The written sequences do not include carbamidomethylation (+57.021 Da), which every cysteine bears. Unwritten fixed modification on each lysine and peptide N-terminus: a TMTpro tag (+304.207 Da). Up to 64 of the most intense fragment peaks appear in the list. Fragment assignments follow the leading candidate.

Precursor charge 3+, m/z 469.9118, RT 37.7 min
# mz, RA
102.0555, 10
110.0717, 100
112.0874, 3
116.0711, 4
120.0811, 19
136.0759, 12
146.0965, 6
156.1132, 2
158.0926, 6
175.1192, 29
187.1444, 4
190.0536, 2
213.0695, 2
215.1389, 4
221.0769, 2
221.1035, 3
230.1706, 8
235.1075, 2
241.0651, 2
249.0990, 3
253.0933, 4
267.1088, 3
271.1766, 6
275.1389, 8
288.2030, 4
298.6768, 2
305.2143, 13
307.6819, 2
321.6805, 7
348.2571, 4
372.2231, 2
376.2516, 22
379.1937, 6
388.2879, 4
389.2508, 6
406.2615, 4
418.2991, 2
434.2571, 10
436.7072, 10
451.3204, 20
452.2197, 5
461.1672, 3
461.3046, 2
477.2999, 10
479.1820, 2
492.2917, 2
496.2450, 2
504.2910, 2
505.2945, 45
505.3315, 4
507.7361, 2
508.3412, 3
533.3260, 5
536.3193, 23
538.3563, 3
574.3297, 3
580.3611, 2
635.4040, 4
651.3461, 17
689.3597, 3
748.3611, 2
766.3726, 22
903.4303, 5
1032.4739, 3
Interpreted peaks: {"175.1192": "y1+", "288.2030": "y2+", "389.2508": "y3+", "536.3193": "y4+", "651.3461": "y5+", "766.3726": "y6+", "903.4303": "y7+", "452.2197": "y7++", "1032.4739": "y8+", "376.2516": "b1+", "505.2945": "b2+", "321.6805": "b3++", "379.1937": "b4++", "436.7072": "b5++", "158.0926": "y1-NH3+", "271.1766": "y2-NH3+", "372.2231": "y3-NH3+", "748.3611": "y6-H2O+", "507.7361": "y8-H2O++", "348.2571": "a1+", "477.2999": "a2+", "187.1444": "TI-CO internal", "215.1389": "TI internal", "249.0990": "EH-H2O internal", "253.0933": "HD internal", "267.1088": "EH internal", "102.0555": "immonium E", "110.0717": "immonium H", "112.0874": "immonium R-NH3", "120.0811": "immonium F", "305.2143": "intact tag"}
Best hit: AEHDDFTIR (99%)
Modified residues: only the fixed ones
Elemental formula: C55[13C]7H95N15[15N]2O20
Share of listed intensity explained: 74%
Backbone bonds with an ion: 8 of 8
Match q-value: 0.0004
Residues whose order the peaks leave open: none

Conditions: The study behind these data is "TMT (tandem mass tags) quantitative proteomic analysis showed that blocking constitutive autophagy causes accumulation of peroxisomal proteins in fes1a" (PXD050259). Sample organism: Arabidopsis thaliana. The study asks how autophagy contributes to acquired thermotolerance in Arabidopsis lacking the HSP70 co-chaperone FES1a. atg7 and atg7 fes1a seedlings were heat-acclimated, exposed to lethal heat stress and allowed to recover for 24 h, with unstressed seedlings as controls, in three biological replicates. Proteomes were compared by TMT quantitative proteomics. Conditions of this sample: material: seedlings; medium: MS solid medium. Proteins were proteolysed with trypsin. Recorded with HCD fragmentation (instrument: Q Exactive HF).